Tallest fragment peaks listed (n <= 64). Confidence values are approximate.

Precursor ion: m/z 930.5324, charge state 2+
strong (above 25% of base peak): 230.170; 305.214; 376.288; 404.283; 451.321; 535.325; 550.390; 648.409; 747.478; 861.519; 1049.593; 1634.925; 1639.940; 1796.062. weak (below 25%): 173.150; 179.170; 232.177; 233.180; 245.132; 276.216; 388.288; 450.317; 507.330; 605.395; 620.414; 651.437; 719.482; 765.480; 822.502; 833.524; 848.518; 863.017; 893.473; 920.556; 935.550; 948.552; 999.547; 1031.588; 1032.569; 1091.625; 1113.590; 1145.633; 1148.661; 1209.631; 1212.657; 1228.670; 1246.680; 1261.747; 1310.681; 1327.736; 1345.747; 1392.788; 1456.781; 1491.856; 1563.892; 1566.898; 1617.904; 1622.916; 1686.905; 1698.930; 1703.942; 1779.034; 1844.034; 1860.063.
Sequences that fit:
1) [TMTpro]-VMLVNSM[Oxidation]NTVK[TMTpro]: almost certain
Elemental formula: C68[13C]14H144N16[15N]4O23S2
Share of listed intensity explained: 71%
Cleavages seen: 10 of 10
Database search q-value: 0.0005
From protein: Vinculin (VCL, P18206)
Residues: 189-199
Organism: Homo sapiens
Stretches of unproven order: none
Fragment matches:
  451.321 y1
  550.390 y2
  651.437 y3
  765.480 y4
  999.547 y6
  1113.590 y7
  1212.657 y8
  1456.781 y10
  404.283 b1
  535.325 b2
  648.409 b3
  747.478 b4
  861.519 b5
  948.552 b6
  1209.631 b8
  1310.681 b9
  848.518 y5-CH4SO
  935.550 y6-CH4SO
  1049.593 y7-CH4SO
  1148.661 y8-CH4SO
  1261.747 y9-CH4SO
  1392.788 y10-CH4SO
  1031.588 b7-CH4SO
  1145.633 b8-CH4SO
  1246.680 b9-CH4SO
  1345.747 b10-CH4SO
  376.288 a1
  507.330 a2
  620.414 a3
  719.482 a4
  833.524 a5
  920.556 a6
  1860.063 prec
  245.132 int(ML)
  305.214 intact tag

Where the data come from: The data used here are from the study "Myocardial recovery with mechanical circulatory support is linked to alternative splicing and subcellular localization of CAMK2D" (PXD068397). The sample derives from Homo sapiens. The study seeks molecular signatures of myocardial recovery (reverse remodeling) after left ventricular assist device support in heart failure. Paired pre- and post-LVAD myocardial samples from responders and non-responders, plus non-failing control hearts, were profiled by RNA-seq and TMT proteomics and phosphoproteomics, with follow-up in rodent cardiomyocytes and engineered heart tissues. Proteolysis: trypsin. These spectra were measured on Q Exactive HF-X. Fragment m/z values are singly charged equivalents where a charge could be assigned, and as recorded otherwise.